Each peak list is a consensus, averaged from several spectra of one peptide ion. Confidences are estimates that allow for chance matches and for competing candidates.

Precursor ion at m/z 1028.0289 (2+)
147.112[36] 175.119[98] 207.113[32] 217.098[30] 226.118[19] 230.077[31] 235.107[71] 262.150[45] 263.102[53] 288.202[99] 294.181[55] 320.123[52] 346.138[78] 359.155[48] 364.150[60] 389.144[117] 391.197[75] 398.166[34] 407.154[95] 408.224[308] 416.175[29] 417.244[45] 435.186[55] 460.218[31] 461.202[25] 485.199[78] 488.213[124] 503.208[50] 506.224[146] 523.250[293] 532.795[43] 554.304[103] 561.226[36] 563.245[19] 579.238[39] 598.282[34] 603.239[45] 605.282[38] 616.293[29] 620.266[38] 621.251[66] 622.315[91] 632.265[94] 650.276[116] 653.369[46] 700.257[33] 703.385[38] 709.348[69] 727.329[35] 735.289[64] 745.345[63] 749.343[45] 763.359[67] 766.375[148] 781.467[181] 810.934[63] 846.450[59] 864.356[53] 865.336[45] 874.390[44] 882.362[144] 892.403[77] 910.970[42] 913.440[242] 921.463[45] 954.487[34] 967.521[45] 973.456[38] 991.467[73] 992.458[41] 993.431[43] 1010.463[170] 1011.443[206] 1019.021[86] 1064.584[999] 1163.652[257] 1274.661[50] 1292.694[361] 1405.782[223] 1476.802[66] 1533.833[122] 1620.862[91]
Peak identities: y1 = 175.12; y2 = 288.20; y3 = 417.24; y4 = 554.30; y5 = 653.37; y6 = 781.47; y8 = 967.52; y9 = 1064.58; y9(2+) = 532.80; y10 = 1163.65; y11 = 1292.69; y12 = 1405.78; y12(2+) = 703.39; y13 = 1476.80; y14 = 1533.83; y15 = 1620.86; y15(2+) = 810.93; y16(2+) = 846.45; y17(2+) = 910.97; y18(2+) = 954.49; b2 = 235.11; b3 = 364.15; b4 = 435.19; b6 = 579.24; b7 = 650.28; b8 = 763.36; b9 = 892.40; b10 = 991.47; b2-18 = 217.10; b3-18 = 346.14; b6-18 = 561.23; b7-18 = 632.27; b8-18 = 745.35; b9-18 = 874.39; b10-18 = 973.46; a2 = 207.11; prec-18(2+) = 1019.02; b10 iso1 = 992.46
Likeliest peptide: FSEASGAIEVPADKVHELR
Estimated confidence: firm, 99%
Not ruled out: -
Modifications: none
Formula: C90H143N25O30
Species: Escherichia coli

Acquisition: The biological material was derived from Escherichia coli. Fragmentation mode: HCD.